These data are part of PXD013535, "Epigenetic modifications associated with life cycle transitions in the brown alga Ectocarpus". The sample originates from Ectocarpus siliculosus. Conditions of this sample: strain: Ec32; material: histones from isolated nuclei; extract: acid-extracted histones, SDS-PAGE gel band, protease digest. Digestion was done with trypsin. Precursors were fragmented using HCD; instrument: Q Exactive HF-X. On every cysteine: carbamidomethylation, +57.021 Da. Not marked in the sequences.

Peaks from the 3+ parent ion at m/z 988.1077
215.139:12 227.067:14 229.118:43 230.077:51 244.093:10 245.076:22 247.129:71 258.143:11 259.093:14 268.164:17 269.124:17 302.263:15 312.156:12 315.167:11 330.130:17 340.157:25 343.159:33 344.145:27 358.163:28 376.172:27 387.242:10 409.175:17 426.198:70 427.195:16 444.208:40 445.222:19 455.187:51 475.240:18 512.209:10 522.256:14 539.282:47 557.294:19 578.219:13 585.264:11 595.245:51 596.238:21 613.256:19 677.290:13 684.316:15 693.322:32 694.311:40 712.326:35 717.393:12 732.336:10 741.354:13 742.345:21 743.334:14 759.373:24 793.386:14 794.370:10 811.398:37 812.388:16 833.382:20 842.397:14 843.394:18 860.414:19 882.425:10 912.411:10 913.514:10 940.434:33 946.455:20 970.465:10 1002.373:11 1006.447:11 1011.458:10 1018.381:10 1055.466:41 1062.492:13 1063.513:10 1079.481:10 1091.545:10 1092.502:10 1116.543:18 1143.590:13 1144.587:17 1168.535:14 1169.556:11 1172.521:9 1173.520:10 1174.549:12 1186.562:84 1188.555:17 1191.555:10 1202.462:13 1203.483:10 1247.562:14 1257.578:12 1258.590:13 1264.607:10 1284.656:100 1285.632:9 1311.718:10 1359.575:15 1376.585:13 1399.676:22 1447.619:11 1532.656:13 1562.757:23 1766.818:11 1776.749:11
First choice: DNLTLW[Oxidation]TSDQGEAEEAPGNADGTVVEDL (confidence 0.90)
Modified residues: oxidation on W6; Calculated monoisotopic mass: 2961.2999 Da; Explained intensity: 45%; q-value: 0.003; Protein match: 14-3-3-like protein (1433:1, D7FN58); Residues: 223-250; Taxon: Ectocarpus siliculosus; Residues the ladder does not order: D1-N2, S8-D9, Q10-G11, P17-V24, D27-L28
Labelled peaks: {"y2-H2O": 229.118, "b2": 230.077, "ADG internal": 244.093, "y2": 247.129, "GTV internal": 258.143, "PGN internal": 269.124, "a3": 315.167, "EAE internal": 330.130, "b3": 343.159, "VED internal": 344.145, "y3-H2O": 358.163, "y3": 376.172, "b4-H2O": 426.198, "b4": 444.208, "PGNAD internal": 455.187, "y4": 475.240, "PGNADG internal": 512.209, "b5-H2O": 539.282, "b5": 557.294, "b6-H2O": 741.354, "b6-NH3": 742.345, "b6": 759.373, "b7-H2O": 842.397, "b7-NH3": 843.394, "b7": 860.414, "b9": 1062.492, "y12-H2O": 1168.535, "b10-H2O": 1172.521, "b10-NH3": 1173.520, "y12": 1186.562, "b11": 1247.562, "y13": 1257.578, "y13 isotope": 1258.590, "b12-NH3": 1359.575, "b12": 1376.585, "b13": 1447.619, "b16": 1776.749}